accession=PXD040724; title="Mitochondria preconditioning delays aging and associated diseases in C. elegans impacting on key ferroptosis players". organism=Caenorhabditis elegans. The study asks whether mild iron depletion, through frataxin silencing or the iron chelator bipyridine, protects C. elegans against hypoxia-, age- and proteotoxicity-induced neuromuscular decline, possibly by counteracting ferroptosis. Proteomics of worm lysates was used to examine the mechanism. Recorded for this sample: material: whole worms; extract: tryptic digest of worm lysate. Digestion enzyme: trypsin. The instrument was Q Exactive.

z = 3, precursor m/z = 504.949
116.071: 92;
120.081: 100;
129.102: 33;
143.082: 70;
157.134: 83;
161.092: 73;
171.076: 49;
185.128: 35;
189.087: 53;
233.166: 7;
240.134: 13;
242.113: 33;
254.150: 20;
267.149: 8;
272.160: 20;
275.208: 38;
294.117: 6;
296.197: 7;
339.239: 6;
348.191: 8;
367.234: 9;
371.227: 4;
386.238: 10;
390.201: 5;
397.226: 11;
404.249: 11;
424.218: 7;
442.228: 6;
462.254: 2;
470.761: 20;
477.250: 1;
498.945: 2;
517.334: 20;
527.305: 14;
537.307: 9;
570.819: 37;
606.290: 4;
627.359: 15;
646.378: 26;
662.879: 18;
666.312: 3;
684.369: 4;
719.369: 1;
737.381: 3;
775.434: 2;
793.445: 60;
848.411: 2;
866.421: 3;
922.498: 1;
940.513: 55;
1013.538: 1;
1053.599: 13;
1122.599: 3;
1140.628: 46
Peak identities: 120.081 = imm(F), 129.102 = y(1)-H2O, 157.134 = internal-AI-CO, 161.092 = a(2), 171.076 = b(2)-H2O, 185.128 = internal-AI, 189.087 = b(2), 242.113 = b(3)-H2O, 254.150 = internal-AIS-H2O, 272.160 = internal-AIS, 275.208 = y(2), 348.191 = internal-SLF, 371.227 = internal-LEK, 386.238 = y(3)-H2O, 390.201 = internal-FEL, 397.226 = y(6) 2+, 404.249 = y(3), 442.228 = b(5)-H2O, 470.761 = y(7) 2+, 498.945 = precursor-H2O 3+, 517.334 = y(4), 527.305 = y(8) 2+, 570.819 = y(9) 2+, 627.359 = y(10) 2+, 646.378 = y(5), 662.879 = y(11) 2+, 775.434 = y(6)-H2O, 793.445 = y(6), 922.498 = y(7)-H2O, 940.513 = y(7), 1053.599 = y(8), 1140.628 = y(9)
Ranking: {"STAISLFFELEKK": "99%"}
Formula: C71H113N15O21 | Calculated monoisotopic mass: 1511.8235 Da | Protein: Elongation factor 2 (eef-2, P29691) | Position in protein: 72-84 | Organism: Caenorhabditis elegans | Precursor neutral mass: 1511.825 Da